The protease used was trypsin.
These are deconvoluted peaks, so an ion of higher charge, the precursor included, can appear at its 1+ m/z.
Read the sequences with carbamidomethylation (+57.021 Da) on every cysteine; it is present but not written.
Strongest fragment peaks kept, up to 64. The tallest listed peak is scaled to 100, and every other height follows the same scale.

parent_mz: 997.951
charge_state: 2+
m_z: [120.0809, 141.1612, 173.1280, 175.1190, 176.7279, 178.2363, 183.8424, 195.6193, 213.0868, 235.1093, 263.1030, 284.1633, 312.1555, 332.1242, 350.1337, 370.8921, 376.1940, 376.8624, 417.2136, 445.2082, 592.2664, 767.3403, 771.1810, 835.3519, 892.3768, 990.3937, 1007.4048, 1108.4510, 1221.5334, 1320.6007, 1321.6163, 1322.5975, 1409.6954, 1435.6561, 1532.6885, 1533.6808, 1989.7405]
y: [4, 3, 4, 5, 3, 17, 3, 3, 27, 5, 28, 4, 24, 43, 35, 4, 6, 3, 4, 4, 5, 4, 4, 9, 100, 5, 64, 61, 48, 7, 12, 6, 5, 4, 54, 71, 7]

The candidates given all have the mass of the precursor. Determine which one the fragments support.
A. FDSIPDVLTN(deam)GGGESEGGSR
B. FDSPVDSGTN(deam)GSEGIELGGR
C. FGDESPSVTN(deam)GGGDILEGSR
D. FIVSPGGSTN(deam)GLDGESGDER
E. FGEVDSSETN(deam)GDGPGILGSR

A; FDSIPDVLTN(deam)GGGESEGGSR.

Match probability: 99%
Marked peaks: 120.0809 imm(F) | 175.1190 y1 | 213.0868 internal PD | 235.1093 a2 | 263.1030 b2 | 312.1555 internal PDV | 332.1242 b3-H2O | 350.1337 b3 | 376.1940 y4 | 445.2082 b4-H2O | 592.2664 y6 | 835.3519 y9 | 892.3768 y10 | 1007.4048 y11 | 1108.4510 y12 | 1221.5334 y13 | 1320.6007 y14 | 1532.6885 y16 | 1533.6808 y16 isotope